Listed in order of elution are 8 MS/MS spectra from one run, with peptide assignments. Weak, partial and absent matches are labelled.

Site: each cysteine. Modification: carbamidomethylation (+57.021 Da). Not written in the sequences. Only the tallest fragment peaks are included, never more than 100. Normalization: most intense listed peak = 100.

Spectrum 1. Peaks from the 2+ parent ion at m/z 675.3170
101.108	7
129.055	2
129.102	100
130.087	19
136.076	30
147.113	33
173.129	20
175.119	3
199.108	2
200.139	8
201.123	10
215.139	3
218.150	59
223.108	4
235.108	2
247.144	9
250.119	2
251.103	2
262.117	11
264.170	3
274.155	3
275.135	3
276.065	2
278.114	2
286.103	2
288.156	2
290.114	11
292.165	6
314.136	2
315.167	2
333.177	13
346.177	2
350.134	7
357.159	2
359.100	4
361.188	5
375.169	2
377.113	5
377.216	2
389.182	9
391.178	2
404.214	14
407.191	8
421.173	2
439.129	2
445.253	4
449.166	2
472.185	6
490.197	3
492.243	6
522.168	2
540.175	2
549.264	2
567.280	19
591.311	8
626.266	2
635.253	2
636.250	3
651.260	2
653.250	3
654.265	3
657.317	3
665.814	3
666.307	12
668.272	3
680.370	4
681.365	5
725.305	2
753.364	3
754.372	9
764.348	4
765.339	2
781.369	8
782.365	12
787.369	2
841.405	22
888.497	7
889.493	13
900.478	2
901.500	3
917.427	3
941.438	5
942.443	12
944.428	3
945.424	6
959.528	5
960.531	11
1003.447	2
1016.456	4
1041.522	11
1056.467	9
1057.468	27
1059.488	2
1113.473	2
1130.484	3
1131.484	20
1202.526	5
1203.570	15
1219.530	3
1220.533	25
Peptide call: KYDCTIYADAK with an M+2 precursor (99%)
Fragment assignments: 101.108 = a1, 129.102 = y1-H2O, 130.087 = y1-NH3, 136.076 = Y immonium, 147.113 = y1, 200.139 = y2-H2O, 201.123 = y2-NH3, 218.150 = y2, 264.170 = a2, 274.155 = b2-H2O, 275.135 = b2-NH3, 292.165 = b2, 315.167 = y3-H2O, 333.177 = y3, 350.134 = int YAD, 357.159 = int CTI-H2O, 359.100 = int DCT-H2O, 375.169 = int CTI, 377.113 = int DCT, 389.182 = b3-H2O, 391.178 = b6 2+, 404.214 = y4, 407.191 = b3, 421.173 = int YADA, 439.129 = int YDC, 490.197 = int DCTI, 540.175 = int YDCT, 549.264 = y5-H2O, 567.280 = y5, 668.272 = b5, 680.370 = y6, 941.438 = y8, 942.443 = y8 isotope, 944.428 = b7, 945.424 = b7 isotope, 1056.467 = y9, 1057.468 = y9 isotope, 1130.484 = b9, 1131.484 = b9 isotope, 1219.530 = y10, 1220.533 = y10 isotope

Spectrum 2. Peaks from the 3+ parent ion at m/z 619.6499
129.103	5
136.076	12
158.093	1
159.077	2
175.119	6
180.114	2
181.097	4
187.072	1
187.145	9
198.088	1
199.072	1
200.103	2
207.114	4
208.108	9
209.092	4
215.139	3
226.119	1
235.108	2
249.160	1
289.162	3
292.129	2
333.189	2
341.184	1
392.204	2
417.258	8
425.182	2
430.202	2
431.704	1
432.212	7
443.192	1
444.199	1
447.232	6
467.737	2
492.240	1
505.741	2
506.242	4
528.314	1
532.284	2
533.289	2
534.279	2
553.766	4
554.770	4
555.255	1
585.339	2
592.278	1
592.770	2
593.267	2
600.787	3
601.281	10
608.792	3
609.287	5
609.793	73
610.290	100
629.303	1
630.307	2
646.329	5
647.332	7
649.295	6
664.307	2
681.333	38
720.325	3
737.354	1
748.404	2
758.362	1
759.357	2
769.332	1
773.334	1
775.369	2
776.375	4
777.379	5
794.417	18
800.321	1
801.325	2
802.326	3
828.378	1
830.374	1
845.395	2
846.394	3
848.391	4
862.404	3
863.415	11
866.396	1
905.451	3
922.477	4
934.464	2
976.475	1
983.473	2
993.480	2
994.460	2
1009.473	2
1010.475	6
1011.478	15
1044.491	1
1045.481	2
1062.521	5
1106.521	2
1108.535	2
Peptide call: TLKNAGYDAQIAYNSAR with an M+1 precursor (99%)
Fragment assignments: 136.076 = Y immonium, 158.093 = y1-NH3, 159.077 = int SA, 175.119 = y1, 187.072 = int DA, 187.145 = a2, 200.103 = int AQ, 207.114 = int AY-CO, 215.139 = b2, 235.108 = int AY, 292.129 = int AGY, 333.189 = y3, 430.202 = y4-NH3, 432.212 = b8 2+, 447.232 = y4, 467.737 = b9 2+, 528.314 = b5, 554.770 = y10 2+, 585.339 = b6, 592.278 = y5-H2O, 593.267 = y5-NH3, 610.290 = y5, 664.307 = y6-NH3, 681.333 = y6, 748.404 = b7, 794.417 = y7, 846.394 = b8-NH3, 905.451 = y8-NH3, 922.477 = y8, 934.464 = b9, 976.475 = y9-NH3, 1062.521 = b10, 1108.535 = y10

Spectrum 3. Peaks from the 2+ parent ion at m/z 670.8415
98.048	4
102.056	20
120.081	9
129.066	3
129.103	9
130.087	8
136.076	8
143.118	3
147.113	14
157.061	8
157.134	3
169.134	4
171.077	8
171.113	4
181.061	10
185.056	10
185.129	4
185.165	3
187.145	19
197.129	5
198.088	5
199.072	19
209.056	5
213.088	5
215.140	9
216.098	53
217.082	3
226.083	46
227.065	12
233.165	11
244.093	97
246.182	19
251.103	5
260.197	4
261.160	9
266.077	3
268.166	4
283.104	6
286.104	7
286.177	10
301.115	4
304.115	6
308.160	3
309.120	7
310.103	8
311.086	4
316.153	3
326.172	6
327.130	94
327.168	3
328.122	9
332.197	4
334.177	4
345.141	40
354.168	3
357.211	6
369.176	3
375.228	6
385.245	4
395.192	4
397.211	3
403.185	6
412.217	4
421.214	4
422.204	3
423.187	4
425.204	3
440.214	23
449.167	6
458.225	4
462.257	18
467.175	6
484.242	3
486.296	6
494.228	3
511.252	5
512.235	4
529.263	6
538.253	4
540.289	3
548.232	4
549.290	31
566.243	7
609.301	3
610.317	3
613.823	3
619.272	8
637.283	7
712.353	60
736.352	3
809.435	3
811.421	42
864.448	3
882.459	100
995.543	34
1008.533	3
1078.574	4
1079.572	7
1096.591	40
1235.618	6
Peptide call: NETIAVYSSEVK with an M+1 precursor (99%)
Fragment assignments: 102.056 = E immonium, 129.103 = y1-H2O, 130.087 = y1-NH3, 136.076 = Y immonium, 143.118 = int AV-CO, 147.113 = y1, 157.134 = int IA-CO, 171.113 = int AV, 185.129 = int IA, 187.145 = int TI-CO, 197.129 = int TI-H2O, 199.072 = int SE-H2O, 215.140 = int TI, 216.098 = a2, 217.082 = int SE, 226.083 = b2-H2O, 227.065 = b2-NH3, 244.093 = b2, 246.182 = y2, 251.103 = int YS, 268.166 = int TIA-H2O, 286.104 = int SSE-H2O, 286.177 = int TIA, 304.115 = int SSE, 316.153 = int SEV, 327.130 = b3-H2O, 334.177 = int AVY, 345.141 = b3, 357.211 = y3-H2O, 375.228 = y3, 385.245 = int TIAV, 397.211 = y7-H2O 2+, 403.185 = int SSEV, 440.214 = b4-H2O, 458.225 = b4, 462.257 = y4, 467.175 = int YSSE, 511.252 = b5-H2O, 512.235 = b5-NH3, 529.263 = b5, 540.289 = y10-NH3 2+, 549.290 = y5, 610.317 = b6-H2O, 712.353 = y6, 811.421 = y7, 864.448 = y8-H2O, 882.459 = y8, 995.543 = y9, 1078.574 = y10-H2O, 1079.572 = y10-NH3, 1096.591 = y10

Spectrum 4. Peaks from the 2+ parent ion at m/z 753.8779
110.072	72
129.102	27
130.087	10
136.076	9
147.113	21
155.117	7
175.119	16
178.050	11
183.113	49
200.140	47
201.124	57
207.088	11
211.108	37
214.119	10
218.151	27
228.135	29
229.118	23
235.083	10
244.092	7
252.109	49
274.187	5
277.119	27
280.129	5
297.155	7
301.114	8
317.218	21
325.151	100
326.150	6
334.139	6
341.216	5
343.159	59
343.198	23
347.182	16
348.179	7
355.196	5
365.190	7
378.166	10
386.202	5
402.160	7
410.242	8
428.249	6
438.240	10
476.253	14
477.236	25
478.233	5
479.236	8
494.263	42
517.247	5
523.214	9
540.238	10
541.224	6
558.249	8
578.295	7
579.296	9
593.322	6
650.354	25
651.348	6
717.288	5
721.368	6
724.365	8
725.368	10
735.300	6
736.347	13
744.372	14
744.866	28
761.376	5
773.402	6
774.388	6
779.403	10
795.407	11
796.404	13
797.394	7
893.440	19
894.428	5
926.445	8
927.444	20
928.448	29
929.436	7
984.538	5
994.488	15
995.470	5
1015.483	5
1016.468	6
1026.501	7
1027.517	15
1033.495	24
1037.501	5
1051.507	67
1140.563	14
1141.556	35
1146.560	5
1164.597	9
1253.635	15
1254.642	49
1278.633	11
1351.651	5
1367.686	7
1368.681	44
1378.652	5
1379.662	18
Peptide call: HNLNVMAGYTVER with an M+3 precursor (85%) / other (15%)
Fragment assignments: 110.072 = H immonium, 136.076 = Y immonium, 175.119 = y1, 235.083 = b2-NH3, 252.109 = b2, 347.182 = b3-H2O, 365.190 = b3, 386.202 = y3-NH3, 479.236 = b4, 578.295 = b5, 579.296 = b5 isotope, 724.365 = y6, 725.368 = y6 isotope, 795.407 = y7, 796.404 = y7 isotope, 926.445 = y8, 927.444 = y8 isotope, 928.448 = y8 2nd isotope

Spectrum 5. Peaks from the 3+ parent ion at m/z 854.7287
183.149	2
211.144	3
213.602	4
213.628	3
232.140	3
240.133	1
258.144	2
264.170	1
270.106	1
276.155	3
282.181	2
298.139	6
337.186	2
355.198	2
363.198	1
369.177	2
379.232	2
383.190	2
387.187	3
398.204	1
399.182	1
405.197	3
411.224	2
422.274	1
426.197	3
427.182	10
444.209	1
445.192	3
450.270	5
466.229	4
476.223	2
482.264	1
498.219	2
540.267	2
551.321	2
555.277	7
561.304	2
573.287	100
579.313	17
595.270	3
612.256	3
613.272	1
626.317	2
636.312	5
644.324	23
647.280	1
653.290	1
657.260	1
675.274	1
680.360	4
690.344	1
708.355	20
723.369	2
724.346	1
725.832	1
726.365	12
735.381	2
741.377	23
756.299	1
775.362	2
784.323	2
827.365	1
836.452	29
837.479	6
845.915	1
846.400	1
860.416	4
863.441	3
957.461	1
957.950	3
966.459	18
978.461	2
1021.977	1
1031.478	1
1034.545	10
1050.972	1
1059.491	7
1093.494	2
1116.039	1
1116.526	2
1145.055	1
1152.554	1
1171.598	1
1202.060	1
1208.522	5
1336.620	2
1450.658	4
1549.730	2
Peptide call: GTN(+0.98)GLGEPDGIVNKDDDQVCLSTR with an M+1 precursor (90%)
Fragment assignments: 270.106 = int PDG, 363.198 = y3, 383.190 = int PDGI, 387.187 = int TN(+0.98)GL, 426.197 = b5-H2O, 427.182 = b5-NH3, 444.209 = b5, 482.264 = int PDGIV, 612.256 = b7-H2O, 636.312 = y5, 725.832 = y12 2+, 735.381 = y6, 775.362 = y13 2+, 860.416 = y15 2+, 863.441 = y7, 957.461 = y17-H2O 2+, 957.950 = y17-NH3 2+, 966.459 = y17 2+, 978.461 = y8, 1021.977 = y18-H2O 2+, 1050.972 = y19-NH3 2+, 1059.491 = y19 2+, 1093.494 = y9, 1116.039 = y20 2+, 1202.060 = y22 2+, 1208.522 = y10, 1336.620 = y11, 1450.658 = y12, 1549.730 = y13

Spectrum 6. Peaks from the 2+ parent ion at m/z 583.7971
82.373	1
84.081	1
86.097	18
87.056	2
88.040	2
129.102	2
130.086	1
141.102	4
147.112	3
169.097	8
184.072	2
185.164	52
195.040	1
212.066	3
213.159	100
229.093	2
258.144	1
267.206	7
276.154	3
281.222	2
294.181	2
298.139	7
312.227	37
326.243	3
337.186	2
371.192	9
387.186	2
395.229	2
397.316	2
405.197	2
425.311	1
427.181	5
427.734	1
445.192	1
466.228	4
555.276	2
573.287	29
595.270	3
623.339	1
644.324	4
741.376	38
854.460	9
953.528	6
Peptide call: NNNSLDITFK with an M+1 precursor (80%) / other (20%)
Fragment assignments: 84.081 = K-NH3 immonium, 86.097 = L/I immonium, 87.056 = a1, 88.040 = D immonium, 129.102 = y1-H2O, 130.086 = y1-NH3, 147.112 = y1, 212.066 = b2-NH3, 229.093 = b2, 294.181 = y2, 395.229 = y3, 623.339 = y5

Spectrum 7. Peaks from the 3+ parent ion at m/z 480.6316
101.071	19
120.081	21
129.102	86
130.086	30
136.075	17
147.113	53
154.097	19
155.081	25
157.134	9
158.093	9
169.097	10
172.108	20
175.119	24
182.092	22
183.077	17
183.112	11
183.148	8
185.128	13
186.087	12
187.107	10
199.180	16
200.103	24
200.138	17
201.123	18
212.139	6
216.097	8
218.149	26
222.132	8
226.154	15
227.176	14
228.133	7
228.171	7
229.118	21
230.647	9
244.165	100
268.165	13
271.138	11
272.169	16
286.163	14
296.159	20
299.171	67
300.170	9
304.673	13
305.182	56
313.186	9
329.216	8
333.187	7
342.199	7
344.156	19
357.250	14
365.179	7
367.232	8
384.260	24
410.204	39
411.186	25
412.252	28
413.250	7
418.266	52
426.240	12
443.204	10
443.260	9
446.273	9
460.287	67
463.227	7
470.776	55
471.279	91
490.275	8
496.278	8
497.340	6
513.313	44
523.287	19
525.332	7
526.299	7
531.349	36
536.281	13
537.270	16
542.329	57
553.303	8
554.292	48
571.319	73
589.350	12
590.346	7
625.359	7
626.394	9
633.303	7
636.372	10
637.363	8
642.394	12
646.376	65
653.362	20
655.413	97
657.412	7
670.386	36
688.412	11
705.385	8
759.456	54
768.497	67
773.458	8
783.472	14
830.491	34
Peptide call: KVTNQVILANLPK with an M+2 precursor (99%)
Fragment assignments: 101.071 = Q immonium, 129.102 = y1-H2O, 130.086 = y1-NH3, 147.113 = y1, 222.132 = b4 2+, 226.154 = y2-H2O, 228.171 = b2, 244.165 = y2, 286.163 = b5 2+, 299.171 = int LAN, 329.216 = b3, 344.156 = int TNQ, 357.250 = y3, 412.252 = int ILAN, 443.260 = b4, 542.329 = y5, 553.303 = b5-H2O, 554.292 = b5-NH3, 571.319 = b5, 589.350 = b11-NH3 2+, 642.394 = a6, 653.362 = b6-NH3, 655.413 = y6, 670.386 = b6, 768.497 = y7, 783.472 = b7

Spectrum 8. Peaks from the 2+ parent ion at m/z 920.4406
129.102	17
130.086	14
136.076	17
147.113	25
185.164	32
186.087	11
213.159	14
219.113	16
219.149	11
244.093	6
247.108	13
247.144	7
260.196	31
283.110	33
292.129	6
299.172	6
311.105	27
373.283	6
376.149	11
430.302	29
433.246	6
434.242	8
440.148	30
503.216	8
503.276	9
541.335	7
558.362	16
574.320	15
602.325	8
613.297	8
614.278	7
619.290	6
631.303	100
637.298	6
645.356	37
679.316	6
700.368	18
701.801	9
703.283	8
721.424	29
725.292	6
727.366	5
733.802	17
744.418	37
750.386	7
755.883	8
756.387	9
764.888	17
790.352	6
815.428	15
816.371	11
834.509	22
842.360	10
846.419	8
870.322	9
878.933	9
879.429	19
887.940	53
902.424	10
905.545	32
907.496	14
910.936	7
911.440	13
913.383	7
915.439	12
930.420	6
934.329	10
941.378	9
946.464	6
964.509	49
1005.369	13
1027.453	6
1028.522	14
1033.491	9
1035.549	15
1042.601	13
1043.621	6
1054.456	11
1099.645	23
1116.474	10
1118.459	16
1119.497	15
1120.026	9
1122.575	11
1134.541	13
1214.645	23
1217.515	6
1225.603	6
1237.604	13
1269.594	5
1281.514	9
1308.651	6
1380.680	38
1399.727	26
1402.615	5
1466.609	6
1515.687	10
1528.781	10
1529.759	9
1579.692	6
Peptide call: M(+15.99)YEGQDGHALYQGLIK with an M+1 precursor (99%)
Fragment assignments: 129.102 = y1-H2O, 130.086 = y1-NH3, 136.076 = Y immonium, 147.113 = y1, 247.108 = b2-CH4SO, 260.196 = y2, 283.110 = a2, 299.172 = int QGL, 311.105 = b2, 373.283 = y3, 376.149 = b3-CH4SO, 430.302 = y4, 440.148 = b3, 541.335 = y5-NH3, 558.362 = y5, 700.368 = y13 2+, 721.424 = y6, 725.292 = b13-NH3 2+, 733.802 = b13 2+, 755.883 = y14-H2O 2+, 756.387 = y14-NH3 2+, 764.888 = y14 2+, 790.352 = b14 2+, 834.509 = y7, 846.419 = y15 2+, 887.940 = parent-CH4SO 2+, 905.545 = y8, 910.936 = parent-H2O 2+, 911.440 = parent-NH3 2+, 934.329 = b8, 941.378 = b9-CH4SO, 1005.369 = b9, 1042.601 = y9, 1054.456 = b10-CH4SO, 1118.459 = b10, 1214.645 = y11, 1217.515 = b11-CH4SO, 1281.514 = b11, 1399.727 = y13, 1466.609 = b13, 1515.687 = b14-CH4SO, 1528.781 = y14, 1579.692 = b14

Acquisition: Sample organism: Segatella baroniae B14. Prevotella bryantii B14 was grown anaerobically with or without monensin (ethanol vehicle control) and sampled over 72 h for label-free proteomics. The design compares monensin-treated and control cultures across time points, with triplicate cultures. Recorded for this sample: strain: B14; material: cells; medium: M2-B. Digestion enzyme: trypsin. MS/MS on Q Exactive HF, fragmentation by HCD.